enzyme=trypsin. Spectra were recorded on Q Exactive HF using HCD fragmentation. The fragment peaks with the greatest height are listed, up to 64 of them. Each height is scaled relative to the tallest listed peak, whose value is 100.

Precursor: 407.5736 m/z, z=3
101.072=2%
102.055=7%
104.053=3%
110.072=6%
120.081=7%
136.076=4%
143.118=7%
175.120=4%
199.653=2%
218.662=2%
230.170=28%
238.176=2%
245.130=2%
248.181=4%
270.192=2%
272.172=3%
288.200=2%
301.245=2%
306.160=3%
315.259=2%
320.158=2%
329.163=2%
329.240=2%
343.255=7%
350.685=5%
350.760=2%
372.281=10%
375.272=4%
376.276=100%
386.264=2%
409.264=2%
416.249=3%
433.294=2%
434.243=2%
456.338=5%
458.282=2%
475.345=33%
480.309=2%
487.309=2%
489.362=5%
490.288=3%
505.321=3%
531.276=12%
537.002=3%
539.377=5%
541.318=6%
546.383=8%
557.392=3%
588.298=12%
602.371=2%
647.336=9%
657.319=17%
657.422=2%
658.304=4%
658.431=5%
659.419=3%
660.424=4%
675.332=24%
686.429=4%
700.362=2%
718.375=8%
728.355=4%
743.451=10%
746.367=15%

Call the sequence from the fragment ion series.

Precursor: m/z 407.5736; charge: 3+; neutral mass: 1219.699 Da.

The y ladder begins at 19.018 (water plus a proton) and is read from the C-terminus:
y1 376.276: +357.258 = K(+229.16)
y2 475.345: +99.069 = V
y3 546.383: +71.038 = A
End of the y ladder to MH+: 674.32 = residues not identified by this step

The b ions, taken from the N-terminus, build up from a proton (1.007):
b1 416.249: +415.242 = W with the terminal +229.16
b2 531.276: +115.027 = D
b3 588.298: +57.022 = G
b4 675.332: +87.034 = S
b5 746.367: +71.035 = A
Subtracting water and the last b ion from MH+: 456.33 = tentatively K(+229.16) + V, order unknown

Match = (tmt)-WDGSAVK(tmt), mass (calc.) = 1219.697 Da.

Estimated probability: 98%
Peak annotations:
376.276 → y1
475.345 → y2
230.170 → intact tag
675.332 → b4
657.319 → b4-H2O
746.367 → b5
588.298 → b3
531.276 → b2
647.336 → a4
546.383 → y3
718.375 → a5
728.355 → b5-H2O
416.249 → b1
238.176 → y2++